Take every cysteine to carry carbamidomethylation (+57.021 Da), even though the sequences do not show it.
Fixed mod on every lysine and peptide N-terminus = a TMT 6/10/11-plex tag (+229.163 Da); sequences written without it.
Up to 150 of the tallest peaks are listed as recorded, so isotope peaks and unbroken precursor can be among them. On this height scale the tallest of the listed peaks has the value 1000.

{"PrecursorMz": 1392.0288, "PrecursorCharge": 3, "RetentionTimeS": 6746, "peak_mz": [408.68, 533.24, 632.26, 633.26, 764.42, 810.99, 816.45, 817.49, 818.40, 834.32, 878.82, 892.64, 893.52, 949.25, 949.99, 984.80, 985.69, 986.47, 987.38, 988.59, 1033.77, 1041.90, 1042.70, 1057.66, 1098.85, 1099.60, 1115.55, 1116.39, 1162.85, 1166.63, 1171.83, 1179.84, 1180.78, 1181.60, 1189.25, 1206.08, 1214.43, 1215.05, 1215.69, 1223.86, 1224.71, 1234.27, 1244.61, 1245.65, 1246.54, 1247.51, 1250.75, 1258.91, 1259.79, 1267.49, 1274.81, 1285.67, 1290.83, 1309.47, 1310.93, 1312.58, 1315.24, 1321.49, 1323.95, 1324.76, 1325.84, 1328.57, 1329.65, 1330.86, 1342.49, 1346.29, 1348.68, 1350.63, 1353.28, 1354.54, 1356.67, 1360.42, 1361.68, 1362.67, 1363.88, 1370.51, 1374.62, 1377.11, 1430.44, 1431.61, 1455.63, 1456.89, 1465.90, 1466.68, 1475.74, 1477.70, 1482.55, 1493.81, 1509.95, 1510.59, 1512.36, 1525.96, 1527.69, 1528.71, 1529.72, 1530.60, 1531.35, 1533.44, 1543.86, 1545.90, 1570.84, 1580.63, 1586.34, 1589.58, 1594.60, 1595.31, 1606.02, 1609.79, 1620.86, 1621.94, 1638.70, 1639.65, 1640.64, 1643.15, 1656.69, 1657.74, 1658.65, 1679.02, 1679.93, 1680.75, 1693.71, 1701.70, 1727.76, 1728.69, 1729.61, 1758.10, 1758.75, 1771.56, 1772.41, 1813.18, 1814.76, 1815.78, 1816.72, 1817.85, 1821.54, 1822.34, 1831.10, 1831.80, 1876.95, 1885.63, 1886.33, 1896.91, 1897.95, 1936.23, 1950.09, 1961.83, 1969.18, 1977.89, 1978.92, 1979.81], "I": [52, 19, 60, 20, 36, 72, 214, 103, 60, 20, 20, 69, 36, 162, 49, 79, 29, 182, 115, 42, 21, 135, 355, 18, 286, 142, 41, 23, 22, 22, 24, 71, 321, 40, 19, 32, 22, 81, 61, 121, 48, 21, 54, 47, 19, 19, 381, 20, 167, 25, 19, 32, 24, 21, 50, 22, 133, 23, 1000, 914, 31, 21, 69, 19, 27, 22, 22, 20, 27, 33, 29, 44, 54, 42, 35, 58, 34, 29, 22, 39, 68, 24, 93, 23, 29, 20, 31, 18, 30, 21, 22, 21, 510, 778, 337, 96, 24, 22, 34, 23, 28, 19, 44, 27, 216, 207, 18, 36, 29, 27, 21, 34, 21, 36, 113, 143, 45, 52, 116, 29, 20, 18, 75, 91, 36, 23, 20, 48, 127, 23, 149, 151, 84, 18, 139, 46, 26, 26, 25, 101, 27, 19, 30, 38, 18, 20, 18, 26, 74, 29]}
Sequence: NKDGYVQ[Deamidated]VEEYIADLYSAEPGEEEPAWVQTER, probability 55%; or NKDGYVQVEEYIADLYSAEPGEEEPAWVQTER as its M+1 isotope, probability 25%; or N[Deamidated]KDGYVQVEEYIADLYSAEPGEEEPAWVQTER, probability 10%
From protein: Reticulocalbin-3 (RCN3, Q96D15)
Residues: 215-246
Assignments for the leading candidate:
1323.95 b19^2
1527.69 y13
1250.75 b18-H2O^2
1042.70 b14^2
1180.78 b16^2
1098.85 b15^2
1594.60 b24^2
816.45 b3
986.47 y8
1259.79 b18^2
1815.78 y16+i
1814.76 y16
1657.74 y14+i
1821.54 b28^2
1315.24 b19-H2O^2
1223.86 b17^2
1679.93 y29^2
987.38 y8+i
1656.69 y14
817.49 b3+i
1885.63 b29^2
1465.90 b22^2
1728.69 y30-NH3^2 or y30-H2O^2
1215.05 b17-H2O^2
1727.76 y15
1455.63 y25^2
632.26 y5
1244.61 y10
1245.65 y10+i
1115.55 y9
1897.95 b12
1977.89 y17
1116.39 y9+i
1638.70 y14-H2O
633.26 y5+i
533.24 y4

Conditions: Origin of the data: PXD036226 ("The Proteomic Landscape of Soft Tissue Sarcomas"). Sample origin: Homo sapiens. Conditions of this sample: material: formalin-fixed paraffin-embedded tumour tissue; clinical group: soft tissue sarcoma; mixed: 10 sarcoma patient samples plus pooled reference; fraction: high-pH fraction 05. Protein cleavage by trypsin. How were the spectra acquired? On Orbitrap Fusion Lumos, using CID. The fragment scans are low resolution (about ±0.5 m/z).